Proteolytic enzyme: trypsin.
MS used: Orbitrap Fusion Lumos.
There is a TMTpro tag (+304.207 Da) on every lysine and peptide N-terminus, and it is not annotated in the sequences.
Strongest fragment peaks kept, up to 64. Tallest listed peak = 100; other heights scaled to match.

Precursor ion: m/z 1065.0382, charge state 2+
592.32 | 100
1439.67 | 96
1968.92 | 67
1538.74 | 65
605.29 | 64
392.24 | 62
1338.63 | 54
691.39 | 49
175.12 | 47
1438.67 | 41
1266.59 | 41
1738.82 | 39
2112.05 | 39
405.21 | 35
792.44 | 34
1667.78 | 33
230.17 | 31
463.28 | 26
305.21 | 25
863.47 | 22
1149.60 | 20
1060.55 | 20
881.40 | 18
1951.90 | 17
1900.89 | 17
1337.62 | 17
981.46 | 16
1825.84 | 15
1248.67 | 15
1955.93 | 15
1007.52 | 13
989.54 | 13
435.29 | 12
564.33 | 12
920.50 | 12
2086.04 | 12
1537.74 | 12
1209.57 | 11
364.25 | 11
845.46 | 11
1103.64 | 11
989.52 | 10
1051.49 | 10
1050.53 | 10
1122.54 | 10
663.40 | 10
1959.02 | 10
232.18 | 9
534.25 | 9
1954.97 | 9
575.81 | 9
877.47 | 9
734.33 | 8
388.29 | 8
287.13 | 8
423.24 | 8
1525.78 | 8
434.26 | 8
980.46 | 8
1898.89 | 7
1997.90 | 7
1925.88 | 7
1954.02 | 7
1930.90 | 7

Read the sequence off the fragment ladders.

A neutral mass of 2128.062 Da follows from the precursor at m/z 1065.0382 with charge 2+.

The y series goes from the C-terminus, and its starting value is water plus a proton (19.018):
y1 175.12: +156.10 = R
y3 405.21: +230.09 = a mass that would fit E + T, or M + V
y4 534.25: +129.04 = E
y5 605.29: +71.04 = A
y6 734.33: +129.04 = E
y7 881.40: +147.07 = F
y8 980.46: +99.06 = V
y9 1051.49: +71.03 = A
y10 1122.54: +71.05 = A
y11 1209.57: +87.03 = S
y12 1266.59: +57.02 = G
y13 1337.62: +71.03 = A
y14 1438.67: +101.05 = T
y15 1537.74: +99.07 = V
Interval from the last y ion to the full peptide (MH+): 591.33 = a mass that would fit M + R, or T + W, after taking off the terminal +304.21

b ions, from the N-terminus, starting at a proton (1.007):
b1 392.24: +391.23 = S with the terminal +304.21
b2 463.28: +71.04 = A
b3 592.32: +129.04 = E
b4 691.39: +99.07 = V
b5 792.44: +101.05 = T
b6 863.47: +71.03 = A
b7 920.50: +57.03 = G
b8 1007.52: +87.02 = S
b10 1149.60: +142.08 = a gap consistent with A + A
b11 1248.67: +99.07 = V

Combined: SAEVTAGSAAVFEAE{230.09}R. These steps give only the mass of each gap.

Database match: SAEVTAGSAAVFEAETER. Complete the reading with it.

230.09 Da is TE, whose residues add up to 230.090.
Whole peptide: calculated 2128.061 Da, measured 2128.062.

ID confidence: 99%
Explained peaks:
m/z 175.12: y1
m/z 405.21: y3
m/z 534.25: y4
m/z 605.29: y5
m/z 734.33: y6
m/z 881.40: y7
m/z 980.46: y8
m/z 1051.49: y9
m/z 1122.54: y10
m/z 1209.57: y11
m/z 1266.59: y12
m/z 1337.62: y13
m/z 1438.67: y14
m/z 1537.74: y15
m/z 392.24: b1
m/z 463.28: b2
m/z 592.32: b3
m/z 691.39: b4
m/z 792.44: b5
m/z 863.47: b6
m/z 920.50: b7
m/z 1007.52: b8
m/z 1149.60: b10
m/z 1248.67: b11
m/z 287.13: y2-NH3
m/z 845.46: b6-H2O
m/z 989.52: b8-H2O
m/z 1060.55: b9-H2O
m/z 364.25: a1
m/z 435.29: a2
m/z 564.33: a3
m/z 663.40: a4
m/z 305.21: cleaved tag